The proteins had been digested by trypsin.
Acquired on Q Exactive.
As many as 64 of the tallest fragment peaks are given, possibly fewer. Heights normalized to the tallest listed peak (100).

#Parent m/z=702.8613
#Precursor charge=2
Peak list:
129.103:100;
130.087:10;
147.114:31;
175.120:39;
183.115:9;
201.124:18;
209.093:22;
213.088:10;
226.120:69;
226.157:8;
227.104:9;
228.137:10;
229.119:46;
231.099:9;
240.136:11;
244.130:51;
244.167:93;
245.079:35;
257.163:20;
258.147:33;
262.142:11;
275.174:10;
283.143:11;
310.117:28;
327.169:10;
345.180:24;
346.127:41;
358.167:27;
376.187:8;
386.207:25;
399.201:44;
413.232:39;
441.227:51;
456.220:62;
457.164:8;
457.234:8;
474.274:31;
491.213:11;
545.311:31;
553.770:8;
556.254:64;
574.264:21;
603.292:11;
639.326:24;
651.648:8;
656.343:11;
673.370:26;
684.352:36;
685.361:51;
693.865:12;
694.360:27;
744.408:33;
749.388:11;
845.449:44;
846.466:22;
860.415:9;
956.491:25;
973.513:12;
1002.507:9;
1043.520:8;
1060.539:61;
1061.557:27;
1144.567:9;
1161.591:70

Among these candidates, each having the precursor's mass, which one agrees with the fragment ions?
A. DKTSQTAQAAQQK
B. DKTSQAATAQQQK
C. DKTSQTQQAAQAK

Answer: A

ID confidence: almost certain, 99%
Identified fragments: 129.10: y1-H2O, 130.09: y1-NH3, 147.11: y1, 226.12: b2-H2O, 227.10: b2-NH3, 244.13: b2, 257.16: y2-H2O, 258.15: y2-NH3, 275.17: y2, 327.17: b3-H2O, 345.18: b3, 358.17: b7-NH3^2, 386.21: y3-NH3, 399.20: QAAQ internal, 457.23: y4-NH3, 474.27: y4, 545.31: y5, 656.34: y6-NH3, 673.37: y6, 693.87: parent-H2O^2, 694.36: parent-NH3^2, 744.41: y7, 845.45: y8, 860.42: b8, 956.49: y9-NH3, 973.51: y9, 1002.51: b10, 1043.52: y10-NH3, 1060.54: y10, 1144.57: y11-NH3, 1161.59: y11